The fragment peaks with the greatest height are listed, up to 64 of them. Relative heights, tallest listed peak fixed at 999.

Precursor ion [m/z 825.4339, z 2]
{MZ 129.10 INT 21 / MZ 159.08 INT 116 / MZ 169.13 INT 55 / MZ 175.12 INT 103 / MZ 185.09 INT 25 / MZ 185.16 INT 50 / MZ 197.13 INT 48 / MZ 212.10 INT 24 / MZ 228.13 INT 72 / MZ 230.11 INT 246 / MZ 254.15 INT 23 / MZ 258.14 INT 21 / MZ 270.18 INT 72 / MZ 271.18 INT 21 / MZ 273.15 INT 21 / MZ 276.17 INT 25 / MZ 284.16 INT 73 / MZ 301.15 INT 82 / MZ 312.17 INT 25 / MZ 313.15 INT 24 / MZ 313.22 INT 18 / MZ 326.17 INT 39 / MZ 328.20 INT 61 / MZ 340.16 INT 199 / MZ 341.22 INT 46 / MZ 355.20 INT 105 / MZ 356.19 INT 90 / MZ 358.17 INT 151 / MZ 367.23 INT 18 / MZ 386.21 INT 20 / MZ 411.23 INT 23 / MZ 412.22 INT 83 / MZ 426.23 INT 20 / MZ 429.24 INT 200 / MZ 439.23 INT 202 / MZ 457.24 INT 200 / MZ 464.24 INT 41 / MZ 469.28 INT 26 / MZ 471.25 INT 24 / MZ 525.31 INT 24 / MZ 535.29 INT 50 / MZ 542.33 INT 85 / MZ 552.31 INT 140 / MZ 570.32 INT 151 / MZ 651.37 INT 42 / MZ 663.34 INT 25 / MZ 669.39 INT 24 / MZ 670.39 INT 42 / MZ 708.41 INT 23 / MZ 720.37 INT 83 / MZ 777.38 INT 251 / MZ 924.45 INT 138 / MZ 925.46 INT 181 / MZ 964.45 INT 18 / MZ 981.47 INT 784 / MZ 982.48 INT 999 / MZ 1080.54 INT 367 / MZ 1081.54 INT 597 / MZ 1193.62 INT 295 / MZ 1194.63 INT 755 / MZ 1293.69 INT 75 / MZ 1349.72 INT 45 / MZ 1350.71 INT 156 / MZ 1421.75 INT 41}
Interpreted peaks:
* 175.12 = y1 +R
* 276.17 = y2 +T
* 464.24 = y4 +ST
* 535.29 = y5 +A
* 663.34 = y7 +GA
* 720.37 = y8 +G
* 777.38 = y9 +G
* 924.45 = y10 +F
* 981.47 = y11 +G
* 1080.54 = y12 +V
* 1193.62 = y13 +L
* 1349.72 = y15 +GV
* 159.08 = b2 +TG
* 230.11 = b3 +A
* 301.15 = b4 +A
* 358.17 = b5 +G
* 457.24 = b6 +V
* 570.32 = b7 +L
* 669.39 = b8 +V
* 964.45 = y11-NH3
* 212.10 = b3-H2O
* 340.16 = b5-H2O
* 439.23 = b6-H2O
* 552.31 = b7-H2O
* 708.41 = b9-H2O
* 273.15 = a4
* 429.24 = a6
* 542.33 = a7
* 228.13 = internal AGV
* 270.18 = internal GVL
* 341.22 = internal AGVL
Best match: TGAAGVLVGFGGGAASTTR
Certainty: 0.99
Lower-ranked matches: n/a
Neutral mass: 1648.853 Da; Residues whose order the peaks leave open: T1-G2, G13-A14, S16-T17

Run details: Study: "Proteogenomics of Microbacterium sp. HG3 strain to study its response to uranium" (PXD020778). Sample: Microbacterium sp. Recorded for this sample: strain: HG3. The peptides result from digestion with trypsin. Spectra were acquired on Q Exactive HF.